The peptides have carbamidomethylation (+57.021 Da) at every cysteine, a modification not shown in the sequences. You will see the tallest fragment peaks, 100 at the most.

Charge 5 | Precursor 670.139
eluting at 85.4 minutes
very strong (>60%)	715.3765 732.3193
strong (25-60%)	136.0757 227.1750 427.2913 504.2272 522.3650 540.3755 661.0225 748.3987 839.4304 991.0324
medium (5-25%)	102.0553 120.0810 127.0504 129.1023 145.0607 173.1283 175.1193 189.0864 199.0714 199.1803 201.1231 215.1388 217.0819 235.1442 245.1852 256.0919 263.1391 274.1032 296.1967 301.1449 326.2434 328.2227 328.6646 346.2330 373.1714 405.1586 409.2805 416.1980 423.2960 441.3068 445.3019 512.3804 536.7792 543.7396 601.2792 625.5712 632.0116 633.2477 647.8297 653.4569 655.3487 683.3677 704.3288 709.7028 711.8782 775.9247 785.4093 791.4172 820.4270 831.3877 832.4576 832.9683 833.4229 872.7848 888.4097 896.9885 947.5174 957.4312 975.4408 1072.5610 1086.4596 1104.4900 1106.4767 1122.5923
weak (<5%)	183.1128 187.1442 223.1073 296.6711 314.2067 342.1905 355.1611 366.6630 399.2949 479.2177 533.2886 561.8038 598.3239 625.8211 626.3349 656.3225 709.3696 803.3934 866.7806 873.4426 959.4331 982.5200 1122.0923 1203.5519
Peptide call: VPFCPMVGSEVYSTEIKKTEVLMENFRR
Match confidence: 0.50
Not ruled out: PVFCPMVGSEVYSTEIKKTEVLMENFRR, 0.45
Precursor neutral mass: 3345.659 Da
Fragment assignments, assuming the first: 175.12: y1, 296.67: y4^2, 647.83: y10^2, 711.88: y11^2, 775.92: y12^2, 896.99: y14^2, 598.32: y14^3, 947.52: y15^2, 632.01: y15^3, 991.03: y16^2, 661.02: y16^3, 1072.56: y17^2, 715.38: y17^3, 1122.09: y18^2, 748.40: y18^3, 791.42: y19^3, 820.43: y20^3, 839.43: y21^3, 504.23: b4, 601.28: b5, 732.32: b6, 831.39: b7, 888.41: b8, 975.44: b9, 1104.49: b10, 1203.55: b11, 982.52: y16-NH3^2, 957.43: b9-H2O, 704.33: a6, 803.39: a7, 127.05: internal-GS-H2O, 145.06: internal-GS, 189.09: internal-ST, 199.07: internal-SE-H2O, 217.08: internal-SE, 235.14: internal-VY-CO, 256.09: internal-GSE-H2O, 263.14: internal-VY, 274.10: internal-GSE, 373.17: internal-VGSE, 405.16: internal-PFC, 633.25: internal-PFCPM, 102.06: imm(E), 120.08: imm(F), 136.08: imm(Y), 1122.59: y18^2 iso1

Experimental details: Sampled organism(s): Homo sapiens. Sample conditions: extract: whole proteome; method: triplex SILAC (light/medium/heavy), basic reversed-phase fractionation, Q Exactive; silac mix: light DMSO, medium lenalidomide 1 uM, heavy lenalidomide 10 uM; fraction: 01. Proteolysis was carried out with trypsin. Precursor fragmentation: HCD.